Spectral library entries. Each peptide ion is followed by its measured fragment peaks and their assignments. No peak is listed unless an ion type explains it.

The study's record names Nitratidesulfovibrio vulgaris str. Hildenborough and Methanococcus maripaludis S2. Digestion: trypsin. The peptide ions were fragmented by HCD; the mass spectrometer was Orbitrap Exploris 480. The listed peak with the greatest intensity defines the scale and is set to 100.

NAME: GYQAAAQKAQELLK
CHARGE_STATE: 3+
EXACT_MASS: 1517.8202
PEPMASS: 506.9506
101.071;27 [imm. Q]
102.056;6 [imm. E]
129.103;100 [y1-H2O]
130.087;17 [y1-NH3]
136.076;43 [imm. Y]
147.114;25 [y1]
193.098;64 [a2]
221.094;12 [b2]
242.187;8 [y2-H2O]
260.198;5 [y2]
332.128;10 [b3-NH3]
514.809;15 [y9++]
550.331;14 [y10++]
585.848;21 [y11++]
640.867;18 [y12-H2O++]
641.367;38 [y12-NH3++]
649.877;13 [y12++]
701.427;17 [y6]
829.519;11 [y7]
Estimated confidence: secure

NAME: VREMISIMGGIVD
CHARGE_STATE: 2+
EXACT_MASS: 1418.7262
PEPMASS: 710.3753
102.055;11 [imm. E]
104.053;10 [imm. M]
143.118;3 [internal GI-CO]
171.113;4 [internal GI]
185.165;2 [internal IV-CO]
213.160;3 [internal IV]
228.135;6 [internal GGI]
233.114;31 [y2]
246.091;5 [internal MGG]
327.205;4 [internal GGIV]
359.176;3 [internal IMGG]
406.227;2 [b7-H2O++]
415.237;3 [b7++]
480.753;2 [b8++]
500.264;2 [b9-H2O++]
509.266;4 [b9++]
516.260;3 [b4]
537.776;5 [b10++]
591.285;2 [y6]
629.347;9 [b5]
698.368;4 [b6-H2O]
716.377;8 [b6]
811.459;3 [b7-H2O]
829.463;25 [b7]
932.508;6 [a8]
960.503;19 [b8]
1017.523;9 [b9]
1046.553;4 [a10]
1074.546;100 [b10]
1159.635;40 [a11]
1187.630;54 [b11]
Estimated confidence: secure

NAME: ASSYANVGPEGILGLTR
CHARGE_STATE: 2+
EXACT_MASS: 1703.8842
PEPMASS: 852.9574
102.055;7 [imm. E]
136.076;10 [imm. Y]
159.077;3 [b2]
175.120;5 [y1]
228.100;4 [b3-H2O]
276.169;4 [y2]
381.179;2 [a4]
391.161;6 [b4-H2O]
409.173;3 [b4]
446.276;7 [y4]
462.198;3 [b5-H2O]
480.209;3 [b5]
559.357;5 [y5]
577.225;6 [b6-NH3]
594.255;4 [b6]
676.299;4 [b7-NH3]
693.324;9 [b7]
729.468;7 [y7]
733.318;2 [b8-NH3]
844.438;3 [precursor-NH3++]
955.563;29 [y9]
1012.583;100 [y10]
1111.653;17 [y11]
1225.698;19 [y12]
1296.735;11 [y13]
Estimated confidence: secure

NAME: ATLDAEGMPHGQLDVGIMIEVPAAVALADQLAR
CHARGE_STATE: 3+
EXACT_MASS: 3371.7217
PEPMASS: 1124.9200
104.053;3 [imm. M]
155.082;2 [b2-H2O]
169.098;4 [internal PA]
175.120;4 [y1]
185.130;2 [internal AL]
197.130;3 [internal VP]
217.138;7 [internal IM-CO]
240.135;5 [internal PAA]
242.151;4 [internal QL]
243.135;4 [internal IE]
245.132;6 [internal IM]
339.205;5 [internal VPAA]
359.238;2 [y3]
374.175;5 [internal MIE]
401.203;5 [b4]
454.231;3 [b5-H2O]
473.246;2 [internal MIEV]
487.299;5 [y4]
598.345;10 [y12++]
602.335;4 [y5]
673.368;12 [y6]
718.837;4 [b14++]
786.446;9 [y7]
787.865;3 [b16-H2O++]
789.350;3 [b8]
796.873;15 [b16++]
844.418;4 [b17-H2O++]
853.417;9 [b17++]
853.920;15 [b17++ isotope]
857.494;16 [y8]
909.941;3 [b18-H2O++]
910.445;4 [b18-H2O++ isotope]
918.935;5 [b18++]
956.557;12 [y9]
1027.588;8 [y10]
1195.685;100 [y12]
1294.762;11 [y13]
1321.621;3 [b13]
1423.790;8 [y14]
1424.786;10 [y14 isotope]
1436.666;4 [b14]
1705.845;5 [b17]
1706.838;6 [b17 isotope]
Estimated confidence: secure

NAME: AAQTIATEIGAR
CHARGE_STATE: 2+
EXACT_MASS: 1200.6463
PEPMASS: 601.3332
101.071;22 [imm. Q]
102.056;4 [imm. E]
115.087;9 [a2]
143.082;9 [b2]
157.134;2 [internal IA-CO]
171.113;5 [internal IG]
175.120;9 [y1]
185.128;4 [internal IA]
187.145;2 [internal TI-CO]
200.104;4 [internal AQ]
212.104;7 [internal QT-H2O]
215.140;3 [internal TI]
230.115;4 [internal QT]
271.142;10 [b3]
283.142;4 [internal AQT-H2O]
300.157;5 [internal EIG]
301.153;2 [internal AQT]
303.179;7 [y3]
354.178;21 [b4-H2O]
372.188;13 [b4]
416.263;11 [y4]
467.264;9 [b5-H2O]
521.291;18 [y10-H2O++]
538.300;3 [b6-H2O]
545.309;9 [y5]
592.328;5 [precursor-H2O++]
646.356;33 [y6]
699.387;4 [y7-H2O]
717.392;100 [y7]
812.467;2 [y8-H2O]
830.476;36 [y8]
913.513;3 [y9-H2O]
931.526;48 [y9]
1042.566;4 [y10-NH3]
1059.592;5 [y10]
Estimated confidence: secure